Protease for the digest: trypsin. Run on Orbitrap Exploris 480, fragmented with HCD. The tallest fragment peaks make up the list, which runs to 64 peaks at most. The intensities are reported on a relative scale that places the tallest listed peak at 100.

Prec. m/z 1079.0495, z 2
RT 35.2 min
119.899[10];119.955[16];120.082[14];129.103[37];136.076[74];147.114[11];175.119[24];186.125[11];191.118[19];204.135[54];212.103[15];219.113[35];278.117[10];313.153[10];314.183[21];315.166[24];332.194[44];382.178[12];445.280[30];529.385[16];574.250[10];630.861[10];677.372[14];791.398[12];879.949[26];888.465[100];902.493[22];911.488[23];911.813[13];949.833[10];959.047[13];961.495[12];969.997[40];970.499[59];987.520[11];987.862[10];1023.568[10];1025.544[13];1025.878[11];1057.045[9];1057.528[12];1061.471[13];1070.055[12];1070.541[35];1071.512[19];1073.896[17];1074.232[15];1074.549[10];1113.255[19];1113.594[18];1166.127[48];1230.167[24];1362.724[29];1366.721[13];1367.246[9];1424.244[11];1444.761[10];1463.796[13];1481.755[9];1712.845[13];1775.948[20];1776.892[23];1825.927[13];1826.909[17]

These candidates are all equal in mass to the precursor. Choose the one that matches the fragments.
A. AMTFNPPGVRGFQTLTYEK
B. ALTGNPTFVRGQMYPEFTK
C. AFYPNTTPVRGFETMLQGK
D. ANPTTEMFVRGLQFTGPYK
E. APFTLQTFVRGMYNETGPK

(C)

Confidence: 0.99
Peak annotations: 888.465 [y16++]; 136.076 [imm Y]; 970.499 [y17++ iso1]; 204.135 [y2]; 332.194 [y3]; 969.997 [y17++]; 129.103 [y1-H2O]; 1070.541 [prec-NH3++]; 219.113 [b2]; 445.280 [y4]; 1362.724 [y12]; 879.949 [y16-NH3++]; 315.166 [y3-NH3]; 314.183 [y3-H2O]; 1775.948 [y16]; 191.118 [a2]; 212.103 [int PN]; 677.372 [y6]; 120.082 [imm F]; 1712.845 [b15]; 1825.927 [b16]; 1463.796 [y13]; 1070.055 [prec-H2O++]; 382.178 [b3]; 791.398 [b14++]; 961.495 [y17-NH3++]; 147.114 [y1]; 186.125 [y2-H2O]; 313.153 [int PNT]